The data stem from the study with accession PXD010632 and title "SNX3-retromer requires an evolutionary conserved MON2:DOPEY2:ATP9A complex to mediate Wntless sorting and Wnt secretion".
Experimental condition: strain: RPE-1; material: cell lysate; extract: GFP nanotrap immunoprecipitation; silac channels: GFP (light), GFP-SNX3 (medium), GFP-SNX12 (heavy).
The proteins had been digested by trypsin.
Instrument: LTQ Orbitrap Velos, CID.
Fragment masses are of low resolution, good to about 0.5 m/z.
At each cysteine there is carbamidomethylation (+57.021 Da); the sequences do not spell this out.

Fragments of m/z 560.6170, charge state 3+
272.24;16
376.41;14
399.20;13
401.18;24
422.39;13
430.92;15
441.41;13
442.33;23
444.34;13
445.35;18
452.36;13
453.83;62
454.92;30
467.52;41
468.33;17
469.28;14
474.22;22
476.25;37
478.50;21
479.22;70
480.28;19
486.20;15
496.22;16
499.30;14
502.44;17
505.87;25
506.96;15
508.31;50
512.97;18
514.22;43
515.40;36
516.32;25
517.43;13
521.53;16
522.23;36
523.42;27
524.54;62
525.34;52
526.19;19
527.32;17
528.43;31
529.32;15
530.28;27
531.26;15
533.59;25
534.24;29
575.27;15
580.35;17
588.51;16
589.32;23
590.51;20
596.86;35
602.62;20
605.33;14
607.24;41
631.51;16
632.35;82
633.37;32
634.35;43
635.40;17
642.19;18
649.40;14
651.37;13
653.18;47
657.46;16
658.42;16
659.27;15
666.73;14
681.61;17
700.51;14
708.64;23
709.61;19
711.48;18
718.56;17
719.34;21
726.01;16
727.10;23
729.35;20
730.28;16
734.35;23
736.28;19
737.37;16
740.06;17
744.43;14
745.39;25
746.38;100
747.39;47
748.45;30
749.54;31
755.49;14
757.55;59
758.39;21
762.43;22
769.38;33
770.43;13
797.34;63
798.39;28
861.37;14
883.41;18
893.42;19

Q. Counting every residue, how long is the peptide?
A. Length: 13 residues.

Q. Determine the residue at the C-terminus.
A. Arginine, i.e. R.

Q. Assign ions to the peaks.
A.
476.25 → y3 +QYR(+10)
575.27 → y4 +V
632.35 → y5 +G
746.38 → y6 +N
883.41 → y7 +H
442.33 → y7++
757.55 → y12++
474.22 → b4
634.35 → b5 +C
797.34 → b6 +Y
399.20 → b6++
633.37 → y5 isotope
635.40 → b5 isotope
747.39 → y6 isotope
798.39 → b6 isotope

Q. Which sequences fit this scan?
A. R(+10)PPLCYHNGVQYR(+10)
Estimated confidence: very strong
Other possibilities: none